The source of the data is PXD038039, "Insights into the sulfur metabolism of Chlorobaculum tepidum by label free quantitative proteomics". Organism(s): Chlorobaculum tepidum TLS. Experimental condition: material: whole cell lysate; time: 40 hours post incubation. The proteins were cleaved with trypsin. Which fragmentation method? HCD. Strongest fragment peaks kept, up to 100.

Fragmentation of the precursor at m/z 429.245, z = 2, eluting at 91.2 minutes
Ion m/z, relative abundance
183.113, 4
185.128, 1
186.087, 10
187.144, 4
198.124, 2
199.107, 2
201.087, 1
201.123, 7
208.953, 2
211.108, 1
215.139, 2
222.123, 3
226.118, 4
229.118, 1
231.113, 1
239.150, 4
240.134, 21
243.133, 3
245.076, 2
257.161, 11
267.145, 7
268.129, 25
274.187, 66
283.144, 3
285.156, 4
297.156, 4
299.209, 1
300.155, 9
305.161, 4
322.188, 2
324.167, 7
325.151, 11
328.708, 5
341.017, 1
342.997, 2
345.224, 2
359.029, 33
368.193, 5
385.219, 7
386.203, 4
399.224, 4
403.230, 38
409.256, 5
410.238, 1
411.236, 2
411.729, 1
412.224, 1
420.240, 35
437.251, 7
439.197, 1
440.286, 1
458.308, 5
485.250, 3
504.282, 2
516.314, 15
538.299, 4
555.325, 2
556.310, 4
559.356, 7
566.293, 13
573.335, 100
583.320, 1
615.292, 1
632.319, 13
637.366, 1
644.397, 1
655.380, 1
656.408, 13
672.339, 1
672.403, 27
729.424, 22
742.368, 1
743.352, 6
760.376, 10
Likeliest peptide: QGVGLEVR 99%
Modifications: none
Molecular formula: C36H64N12O12
Theoretical neutral mass: 856.4767 Da
Share of listed intensity explained: 69%
Backbone bonds with an ion: 6 of 7
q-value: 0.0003
Taxon: Chlorobaculum tepidum
Peptide ends: one end was not made by the enzyme
Order not shown by the fragments: V7-R8
Assignments: 573.335 (y5), 274.187 (y2), 403.230 (y3), 420.240 (p-H2O(2+)), 672.403 (y6), 268.129 (b3-NH3), 729.424 (y7), 516.314 (y4), 566.293 (b6-H2O), 257.161 (a3), 325.151 (b4-NH3), 186.087 (b2), 300.155 (GLE internal), 385.219 (y3-H2O), 201.123 (EV-CO internal), 267.145 (b3-H2O), 324.167 (b4-H2O), 437.251 (b5-H2O), 399.224 (VGLE internal), 556.310 (y5-NH3), 386.203 (y3-NH3), 285.156 (b3), 243.133 (LE internal), 215.139 (LE-CO internal), 555.325 (y5-H2O), 229.118 (EV internal), 211.108 (EV-H2O internal), 655.380 (y6-NH3)